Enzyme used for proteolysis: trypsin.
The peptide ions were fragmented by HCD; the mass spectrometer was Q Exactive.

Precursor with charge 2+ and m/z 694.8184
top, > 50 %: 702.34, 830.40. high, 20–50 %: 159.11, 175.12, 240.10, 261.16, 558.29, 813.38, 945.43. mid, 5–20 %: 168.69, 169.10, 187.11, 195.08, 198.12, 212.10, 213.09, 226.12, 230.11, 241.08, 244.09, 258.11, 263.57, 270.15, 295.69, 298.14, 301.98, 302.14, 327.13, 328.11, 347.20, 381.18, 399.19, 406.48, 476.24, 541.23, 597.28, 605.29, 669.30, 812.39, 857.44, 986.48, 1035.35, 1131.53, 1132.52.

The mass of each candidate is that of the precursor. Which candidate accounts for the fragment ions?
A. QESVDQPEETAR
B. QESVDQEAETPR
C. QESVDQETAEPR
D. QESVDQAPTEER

The answer is QESVDQPEETAR, option A. Matched b and y ions: 9 for A, 6 for B, 6 for C and 6 for D.

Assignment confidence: confident, 99%
Peaks accounted for:
159.11 → int SV-CO
169.10 → int SV-H2O
175.12 → y1
187.11 → int SV
198.12 → int QP-CO
226.12 → int QP
230.11 → a2
240.10 → b2-H2O
241.08 → b2-NH3
244.09 → int DQ
258.11 → b2
302.14 → int SVD
327.13 → b3-H2O
328.11 → b3-NH3
347.20 → y3
476.24 → y4
541.23 → b5-H2O
605.29 → y5
702.34 → y6
812.39 → y7-H2O
813.38 → y7-NH3
830.40 → y7
945.43 → y8
1131.53 → y10